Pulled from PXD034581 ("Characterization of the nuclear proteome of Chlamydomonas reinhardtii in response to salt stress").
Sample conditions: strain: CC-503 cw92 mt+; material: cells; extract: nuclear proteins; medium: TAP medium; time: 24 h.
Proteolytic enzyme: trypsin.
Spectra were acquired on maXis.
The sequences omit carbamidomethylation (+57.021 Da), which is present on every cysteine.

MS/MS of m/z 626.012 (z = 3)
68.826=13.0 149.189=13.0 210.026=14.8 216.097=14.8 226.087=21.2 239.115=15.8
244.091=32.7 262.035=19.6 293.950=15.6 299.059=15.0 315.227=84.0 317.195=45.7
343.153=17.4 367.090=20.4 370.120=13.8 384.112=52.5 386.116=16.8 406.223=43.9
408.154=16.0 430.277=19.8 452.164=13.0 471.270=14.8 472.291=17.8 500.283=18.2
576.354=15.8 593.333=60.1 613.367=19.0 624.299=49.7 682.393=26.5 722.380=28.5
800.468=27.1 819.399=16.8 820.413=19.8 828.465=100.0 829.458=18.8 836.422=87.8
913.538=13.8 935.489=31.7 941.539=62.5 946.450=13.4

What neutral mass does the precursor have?
Using (m/z − 1.00728) × 3, the mass is 1875.014 Da.

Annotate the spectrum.
317.195  y3 +AAR
430.277  y4 +I
593.333  y5 +Y
722.380  y6 +E
836.422  y7 +N
935.489  y8 +V
500.283  b4
613.367  b5 +L
828.465  b7 +SQ
941.539  b8 +L
471.270  b8^2+
819.399  y7-NH3
682.393  b6-H2O
406.223  b7-NH3^2+
913.538  a8
216.097  int SQ
244.091  int NE

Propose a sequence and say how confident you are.
LRTELSQLVNEYIAAR
Assignment confidence: 99%

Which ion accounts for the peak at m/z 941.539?
m/z 941.539 is due to b8, that is, the first 8 residues (LRTELSQL), charge 1+.

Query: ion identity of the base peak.
What appears at m/z 828.465 is b7, namely the first 7 residues (LRTELSQ), charge 1+.

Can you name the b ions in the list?
b4, b5, b7 and b8.

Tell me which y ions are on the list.
y3, y4, y5, y6, y7 and y8.